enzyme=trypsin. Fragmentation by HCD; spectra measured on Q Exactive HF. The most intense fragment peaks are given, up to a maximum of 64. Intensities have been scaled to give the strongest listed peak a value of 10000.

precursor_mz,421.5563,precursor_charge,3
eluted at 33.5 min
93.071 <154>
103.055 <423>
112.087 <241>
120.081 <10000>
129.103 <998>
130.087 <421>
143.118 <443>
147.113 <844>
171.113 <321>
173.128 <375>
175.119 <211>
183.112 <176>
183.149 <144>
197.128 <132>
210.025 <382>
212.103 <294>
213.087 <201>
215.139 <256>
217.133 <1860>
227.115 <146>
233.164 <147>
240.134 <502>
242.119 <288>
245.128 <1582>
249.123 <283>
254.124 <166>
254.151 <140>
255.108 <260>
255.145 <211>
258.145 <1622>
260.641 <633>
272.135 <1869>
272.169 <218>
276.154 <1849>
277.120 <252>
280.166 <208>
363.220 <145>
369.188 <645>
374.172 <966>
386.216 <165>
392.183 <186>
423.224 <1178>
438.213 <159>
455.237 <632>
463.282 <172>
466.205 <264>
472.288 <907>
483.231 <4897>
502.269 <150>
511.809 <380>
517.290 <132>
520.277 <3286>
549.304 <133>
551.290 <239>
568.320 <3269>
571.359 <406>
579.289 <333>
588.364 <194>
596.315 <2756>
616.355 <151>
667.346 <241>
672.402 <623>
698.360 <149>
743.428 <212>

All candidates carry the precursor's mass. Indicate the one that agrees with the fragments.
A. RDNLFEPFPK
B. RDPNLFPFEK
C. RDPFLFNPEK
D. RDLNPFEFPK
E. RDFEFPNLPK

B, that is, RDPNLFPFEK. b and y ions with a match: 2 for A, 11 for B, 4 for C, 6 for D and 2 for E.

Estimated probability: 99%
Identified fragments:
| m/z | ion |
|---|---|
| 112.09 | imm(R-NH3) |
| 120.08 | imm(F) |
| 129.10 | y1-H2O |
| 130.09 | y1-NH3 |
| 147.11 | y1 |
| 212.10 | int(PN) |
| 213.09 | int(DP) |
| 217.13 | int(FP-CO) |
| 242.12 | b4²⁺ |
| 245.13 | int(FP) |
| 249.12 | int(FE-CO) |
| 254.12 | b2-H2O |
| 255.11 | b2-NH3 |
| 258.15 | y2-H2O |
| 260.64 | y4²⁺ |
| 272.14 | b2 |
| 276.15 | y2 |
| 277.12 | int(FE) |
| 369.19 | b3 |
| 374.17 | int(PFE) |
| 423.22 | y3 |
| 455.24 | a4 |
| 466.21 | b4-NH3 |
| 483.23 | b4 |
| 502.27 | y4-H2O |
| 520.28 | y4 |
| 568.32 | a5 |
| 579.29 | b5-NH3 |
| 596.32 | b5 |
| 667.35 | y5 |